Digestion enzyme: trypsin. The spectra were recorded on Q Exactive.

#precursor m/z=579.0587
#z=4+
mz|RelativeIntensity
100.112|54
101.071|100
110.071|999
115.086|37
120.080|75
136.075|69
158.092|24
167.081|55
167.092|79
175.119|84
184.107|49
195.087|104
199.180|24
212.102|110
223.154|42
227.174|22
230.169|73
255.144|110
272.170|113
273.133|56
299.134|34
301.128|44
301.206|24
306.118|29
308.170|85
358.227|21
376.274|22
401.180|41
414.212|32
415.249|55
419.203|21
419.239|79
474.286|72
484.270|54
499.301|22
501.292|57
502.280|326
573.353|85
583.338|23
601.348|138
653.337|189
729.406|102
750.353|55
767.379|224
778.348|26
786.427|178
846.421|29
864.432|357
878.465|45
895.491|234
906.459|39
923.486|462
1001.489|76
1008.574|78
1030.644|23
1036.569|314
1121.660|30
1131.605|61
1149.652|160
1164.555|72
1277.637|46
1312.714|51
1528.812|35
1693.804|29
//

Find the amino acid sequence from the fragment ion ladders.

A precursor at m/z 579.0587 with charge 4+ means a neutral mass of 2312.206 Da.

Here is the y series, read from the C-terminus and starting from water plus a proton (19.018):
y1 175.119: +156.101 = R
y2 272.170: +97.051 = P
y3 419.239: +147.069 = F
y5 653.337: +234.098 = maybe A + Y, or F + S, or H + P; order not shown
y6 767.379: +114.042 = N
y7 864.432: +97.053 = P
y8 1001.489: +137.057 = H
y9 1164.555: +163.066 = Y
y10 1277.637: +113.082 = L/I
Subtracting the last y ion from MH+: 1035.58 = a gap of unknown composition

b ladder from the N-terminus, baseline proton = 1.007:
b1 301.206: +300.199 = A with the terminal +229.16
b2 358.227: +57.021 = G
b3 415.249: +57.022 = G
b4 502.280: +87.031 = S
b5 601.348: +99.068 = V
b6 729.406: +128.058 = Q
b7 786.427: +57.021 = G
b8 923.486: +137.059 = H
b9 1036.569: +113.083 = L/I
b10 1149.652: +113.083 = L/I
b11 1312.714: +163.062 = Y

Putting the steps together: (tmt)-AGGSVQGHLLYHPN[234.098]FPR. This is not a full sequence. Each L may be isoleucine.

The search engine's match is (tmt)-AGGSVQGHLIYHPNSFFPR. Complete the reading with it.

The gap of 234.098 is SF, calculated 234.100.
The peptide's calculated mass is 2312.202 Da.

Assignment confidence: confident
Labelled peaks: Q immonium at 101.071; H immonium at 110.071; F immonium at 120.080; Y immonium at 136.075; y1-NH3 at 158.092; int. GH-CO at 167.092; y1 at 175.119; int. PN-CO at 184.107; int. GH at 195.087; int. LI-CO at 199.180; int. PN at 212.102; int. LI at 227.174; intact tag at 230.169; y2-NH3 at 255.144; y2 at 272.170; int. YH-CO at 273.133; int. PNS at 299.134; int. YH at 301.128; b1 at 301.206; int. GHL at 308.170; b2 at 358.227; int. IYH at 414.212; b3 at 415.249; y3 at 419.239; a4 at 474.286; b4-H2O at 484.270; b4 at 502.280; a5 at 573.353; b5-H2O at 583.338; b5 at 601.348; y5 at 653.337; b6 at 729.406; y6-NH3 at 750.353; y6 at 767.379; b7 at 786.427; y7-H2O at 846.421; y7 at 864.432; a8 at 895.491; y15^2 at 906.459; b8 at 923.486; y8 at 1001.489; a9 at 1008.574; b9 at 1036.569; a10 at 1121.660; b10 at 1149.652; y9 at 1164.555; y10 at 1277.637; b11 at 1312.714; b13-H2O at 1528.812